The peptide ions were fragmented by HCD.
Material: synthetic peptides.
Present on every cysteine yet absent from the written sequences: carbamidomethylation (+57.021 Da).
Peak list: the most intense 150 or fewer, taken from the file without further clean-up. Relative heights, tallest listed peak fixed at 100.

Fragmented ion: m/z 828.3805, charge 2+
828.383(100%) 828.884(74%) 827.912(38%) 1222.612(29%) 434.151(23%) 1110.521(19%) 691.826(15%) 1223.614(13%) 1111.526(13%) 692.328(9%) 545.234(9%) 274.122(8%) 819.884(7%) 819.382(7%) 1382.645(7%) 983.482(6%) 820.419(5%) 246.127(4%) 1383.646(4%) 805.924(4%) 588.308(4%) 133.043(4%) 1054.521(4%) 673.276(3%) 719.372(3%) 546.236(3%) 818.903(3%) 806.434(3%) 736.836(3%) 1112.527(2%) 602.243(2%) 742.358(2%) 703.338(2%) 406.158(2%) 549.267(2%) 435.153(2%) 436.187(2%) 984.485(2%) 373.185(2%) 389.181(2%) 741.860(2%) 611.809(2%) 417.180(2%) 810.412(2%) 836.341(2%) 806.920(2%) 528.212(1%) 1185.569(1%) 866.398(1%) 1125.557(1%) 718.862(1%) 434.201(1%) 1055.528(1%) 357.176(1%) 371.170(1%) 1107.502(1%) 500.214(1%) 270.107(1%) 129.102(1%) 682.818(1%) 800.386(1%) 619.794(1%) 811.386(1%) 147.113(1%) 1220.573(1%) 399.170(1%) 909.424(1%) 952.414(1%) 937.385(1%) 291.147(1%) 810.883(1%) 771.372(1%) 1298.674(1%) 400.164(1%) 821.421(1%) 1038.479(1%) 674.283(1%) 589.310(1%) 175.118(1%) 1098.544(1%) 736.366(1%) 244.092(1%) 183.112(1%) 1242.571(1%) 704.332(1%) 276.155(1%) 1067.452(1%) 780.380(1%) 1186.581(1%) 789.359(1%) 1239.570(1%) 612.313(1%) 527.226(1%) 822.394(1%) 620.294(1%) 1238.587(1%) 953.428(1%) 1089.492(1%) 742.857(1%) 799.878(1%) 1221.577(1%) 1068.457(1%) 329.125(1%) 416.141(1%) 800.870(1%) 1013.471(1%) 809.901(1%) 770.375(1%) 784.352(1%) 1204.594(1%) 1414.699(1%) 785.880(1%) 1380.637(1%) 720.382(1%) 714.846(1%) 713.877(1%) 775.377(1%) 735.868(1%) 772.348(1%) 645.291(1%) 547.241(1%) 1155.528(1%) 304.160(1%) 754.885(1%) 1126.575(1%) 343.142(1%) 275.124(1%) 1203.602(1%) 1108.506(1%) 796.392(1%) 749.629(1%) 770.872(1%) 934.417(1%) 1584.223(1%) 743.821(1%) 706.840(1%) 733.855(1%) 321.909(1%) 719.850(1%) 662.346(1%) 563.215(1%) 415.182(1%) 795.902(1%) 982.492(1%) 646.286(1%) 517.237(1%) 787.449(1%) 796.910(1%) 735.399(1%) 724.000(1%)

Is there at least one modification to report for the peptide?
No modifications to list.

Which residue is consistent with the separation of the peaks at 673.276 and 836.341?
Spacing 163.065 -> tyrosine (Y), residue mass 163.063.

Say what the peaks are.
mz,ion
147.113,y1 +K
276.155,y2 +E
436.187,y3 +C
549.267,y4 +L
662.346,y5 +I
719.372,y6 +G
820.419,y7 +T
983.482,y8 +Y
1054.521,y9 +A
1125.557,y10 +A
1222.612,y11 +P
611.809,y11(2+)
1382.645,y12 +C
691.826,y12(2+)
274.122,b2 +CL
434.151,b3 +C
602.243,b5 +PA
673.276,b6 +A
836.341,b7 +Y
937.385,b8 +T
1107.502,b10 +GI
1220.573,b11 +L
129.102,y1-18
1204.594,y11-18
682.818,y12-18(2+)
416.141,b3-18
1089.492,b10-18
133.043,a1
246.127,a2
406.158,a3
819.382,precursor-18(2+)
828.383,precursor(2+)
329.125,internal CPA
400.164,internal CPAA
275.124,b2 iso1
435.153,b3 iso1
612.313,y11(2+) iso1
674.283,b6 iso1
692.328,y12(2+) iso1
720.382,y6 iso1
819.884,precursor-18(2+) iso1
821.421,y7 iso1
828.884,precursor(2+) iso1
984.485,y8 iso1
1055.528,y9 iso1
1108.506,b10 iso1
1221.577,b11 iso1
1223.614,y11 iso1
1383.646,y12 iso1

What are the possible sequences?
CLCPAAYTGILCEK
Confidence in the match: 99%

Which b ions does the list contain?
b2, b3, b5, b6, b7, b8, b10 and b11.

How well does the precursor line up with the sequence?
The calculated m/z comes out at 828.3831, for an error of -3.2 ppm.

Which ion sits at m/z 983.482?
The peak at m/z 983.482 is the ion y8, which here means the last 8 residues (YTGILCEK), charge 1+.

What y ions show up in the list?
y1, y2, y3, y4, y5, y6, y7, y8, y9, y10, y11 and y12.